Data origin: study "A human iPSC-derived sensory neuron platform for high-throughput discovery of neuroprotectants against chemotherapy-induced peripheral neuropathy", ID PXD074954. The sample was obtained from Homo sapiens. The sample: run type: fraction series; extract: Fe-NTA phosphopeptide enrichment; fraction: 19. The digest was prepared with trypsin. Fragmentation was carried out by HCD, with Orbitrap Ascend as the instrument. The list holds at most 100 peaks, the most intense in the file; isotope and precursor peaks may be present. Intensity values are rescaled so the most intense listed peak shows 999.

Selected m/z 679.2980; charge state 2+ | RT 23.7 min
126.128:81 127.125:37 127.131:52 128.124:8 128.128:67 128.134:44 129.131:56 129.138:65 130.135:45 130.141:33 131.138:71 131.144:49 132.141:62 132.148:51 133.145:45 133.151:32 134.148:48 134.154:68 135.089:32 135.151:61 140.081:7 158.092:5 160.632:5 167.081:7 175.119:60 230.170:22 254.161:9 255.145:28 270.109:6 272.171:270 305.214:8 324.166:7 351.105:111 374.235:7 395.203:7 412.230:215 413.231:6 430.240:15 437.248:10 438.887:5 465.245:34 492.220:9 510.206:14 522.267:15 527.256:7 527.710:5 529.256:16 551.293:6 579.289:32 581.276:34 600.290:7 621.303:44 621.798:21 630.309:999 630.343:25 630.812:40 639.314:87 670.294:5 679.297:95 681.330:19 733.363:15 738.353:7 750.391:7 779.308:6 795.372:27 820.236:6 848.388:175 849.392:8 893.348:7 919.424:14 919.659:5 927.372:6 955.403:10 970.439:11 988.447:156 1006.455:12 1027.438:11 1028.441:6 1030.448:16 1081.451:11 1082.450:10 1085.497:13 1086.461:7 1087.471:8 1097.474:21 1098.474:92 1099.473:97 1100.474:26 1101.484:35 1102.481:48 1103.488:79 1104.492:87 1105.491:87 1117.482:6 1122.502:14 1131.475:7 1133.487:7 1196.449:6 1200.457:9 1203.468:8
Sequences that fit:
  [TMTpro]-C[Carbamidomethyl]GGPGDAS[Phospho]PR, almost certain, 99%
Modified residues: a TMTpro tag on the N-terminus, carbamidomethylation on C1 and phosphorylation on S8
Formula: C45[13C]7H86N15[15N]2O21PS
Monoisotopic mass: 1356.5818 Da
Matched intensity: 73%
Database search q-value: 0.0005
Precursor neutral mass: 1356.581 Da
Peaks accounted for: 630.309 [parent-H3PO4^2]; 272.171 [y2]; 412.230 [y4-H3PO4]; 848.388 [b6]; 988.447 [b8-H3PO4]; 679.297 [parent^2]; 126.128 [tag reporter]; 131.138 [tag reporter]; 134.154 [tag reporter]; 128.128 [tag reporter]; 129.138 [tag reporter]; 132.141 [tag reporter]; 135.151 [tag reporter]; 175.119 [y1]; 129.131 [tag reporter]; 127.131 [tag reporter]; 132.148 [tag reporter]; 131.144 [tag reporter]; 134.148 [tag reporter]; 133.145 [tag reporter]; 130.135 [tag reporter]; 128.134 [tag reporter]; 630.812 [parent-H3PO4^2 M+1]; 127.125 [tag reporter]; 465.245 [b1]; 130.141 [tag reporter]; 579.289 [b3]; 133.151 [tag reporter]; 255.145 [y2-NH3]; 795.372 [y9-H3PO4]; 681.330 [y7-H3PO4]; 733.363 [b5]; 522.267 [b2]; 510.206 [y4]; 919.424 [b7]; 1085.497 [b9-H3PO4]; 437.248 [a1]; 254.161 [y2-H2O]; 128.124 [tag reporter]; 849.392 [b6 M+1]; 305.214 [intact tag]; 738.353 [y8-H3PO4]; 527.256 [y5-H3PO4]; 893.348 [y9]; 551.293 [a3]; 270.109 [internal PGD]; 779.308 [y7]; 413.231 [y4-H3PO4 M+1]; 158.092 [y1-NH3]; 670.294 [parent-H2O^2]